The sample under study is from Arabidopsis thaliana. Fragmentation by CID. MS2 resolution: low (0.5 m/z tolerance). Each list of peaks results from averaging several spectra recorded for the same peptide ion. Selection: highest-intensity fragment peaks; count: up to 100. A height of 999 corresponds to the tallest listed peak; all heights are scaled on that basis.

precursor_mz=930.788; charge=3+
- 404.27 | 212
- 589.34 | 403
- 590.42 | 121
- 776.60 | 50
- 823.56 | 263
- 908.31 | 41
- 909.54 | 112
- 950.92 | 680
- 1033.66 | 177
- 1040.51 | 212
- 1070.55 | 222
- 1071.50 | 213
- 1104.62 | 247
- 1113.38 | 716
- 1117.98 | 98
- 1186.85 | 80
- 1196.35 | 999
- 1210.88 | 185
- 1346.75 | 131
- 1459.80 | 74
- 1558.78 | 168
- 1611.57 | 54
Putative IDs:
- (+304.21)-VEQTGVDALEINFSC(+57.02)PHGMPER (90%)
Modified residues: an iTRAQ 8-plex tag on the N-terminus and carbamidomethylation on C15 | Elemental formula: C112[13C]7H188N33[15N]O39S2 | Calculated mass: 2789.3420 Da | Bond coverage: 8 of 21 | Protein: Dihydropyrimidine dehydrogenase (NADP(+)), chloroplastic (PYD1, Q9LVI9) | Location: 177-198 | Taxon: Arabidopsis thaliana | Residues the ladder does not order: E2-D7, L9-E10, N12-F13, S14-C15, P16-H17, G18-R22
Fragment matches: b1 404.27, y5 589.34, y5+i 590.42, y7 823.56, b7 1033.66, y9 1070.55, b8 1104.62, b19-H2O(2+) 1186.85, b10 1346.75, b11 1459.80